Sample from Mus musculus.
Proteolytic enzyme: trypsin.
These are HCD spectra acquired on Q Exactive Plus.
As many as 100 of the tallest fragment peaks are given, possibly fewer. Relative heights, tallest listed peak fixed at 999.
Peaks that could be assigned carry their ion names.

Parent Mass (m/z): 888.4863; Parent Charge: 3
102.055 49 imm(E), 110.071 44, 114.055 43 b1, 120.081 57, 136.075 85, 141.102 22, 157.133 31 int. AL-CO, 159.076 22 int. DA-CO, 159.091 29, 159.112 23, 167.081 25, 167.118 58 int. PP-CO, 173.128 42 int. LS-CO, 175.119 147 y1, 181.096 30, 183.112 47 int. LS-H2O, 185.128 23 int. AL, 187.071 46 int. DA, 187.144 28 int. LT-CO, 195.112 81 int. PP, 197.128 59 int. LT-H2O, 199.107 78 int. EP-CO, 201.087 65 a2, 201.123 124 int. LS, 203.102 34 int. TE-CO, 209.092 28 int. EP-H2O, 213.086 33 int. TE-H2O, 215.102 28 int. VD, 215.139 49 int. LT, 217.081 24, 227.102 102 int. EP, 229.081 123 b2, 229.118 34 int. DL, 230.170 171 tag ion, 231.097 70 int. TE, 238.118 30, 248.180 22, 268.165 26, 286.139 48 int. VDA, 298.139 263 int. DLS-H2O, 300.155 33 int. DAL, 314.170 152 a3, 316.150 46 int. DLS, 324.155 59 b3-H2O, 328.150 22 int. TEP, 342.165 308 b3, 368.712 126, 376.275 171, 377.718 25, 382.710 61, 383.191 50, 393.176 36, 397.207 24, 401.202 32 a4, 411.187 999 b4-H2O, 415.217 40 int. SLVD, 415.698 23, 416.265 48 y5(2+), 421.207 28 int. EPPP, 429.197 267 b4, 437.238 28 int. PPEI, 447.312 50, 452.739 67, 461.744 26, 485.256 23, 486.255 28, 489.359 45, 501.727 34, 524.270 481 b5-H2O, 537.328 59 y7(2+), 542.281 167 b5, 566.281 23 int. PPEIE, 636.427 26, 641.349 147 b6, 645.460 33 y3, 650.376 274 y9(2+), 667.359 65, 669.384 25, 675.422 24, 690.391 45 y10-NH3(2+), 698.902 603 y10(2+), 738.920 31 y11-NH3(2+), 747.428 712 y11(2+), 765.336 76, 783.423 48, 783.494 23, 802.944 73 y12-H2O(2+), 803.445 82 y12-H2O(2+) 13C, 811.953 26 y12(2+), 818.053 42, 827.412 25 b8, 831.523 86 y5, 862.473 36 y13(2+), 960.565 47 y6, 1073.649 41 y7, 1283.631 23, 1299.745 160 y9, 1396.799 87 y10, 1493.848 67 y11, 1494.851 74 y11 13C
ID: [Acetyl]-ADLSLVDALTEPPPEIEGEIK[TMT6plex]R (confidence 90%)
PTMs: acetylation on the N-terminus and a TMT 6/10/11-plex tag on K21; Formula: C115[13C]4H196N27[15N]O40; Calculated monoisotopic mass: 2662.4268 Da; Error: +3.8 ppm; Explained intensity: 83%; Cleavages seen: 17 of 21; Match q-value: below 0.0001; Organism: Mus musculus; Observed mass: 2662.437 Da; Order taken from the database: D7-A8, P14-E15, G18-E19, I20-K21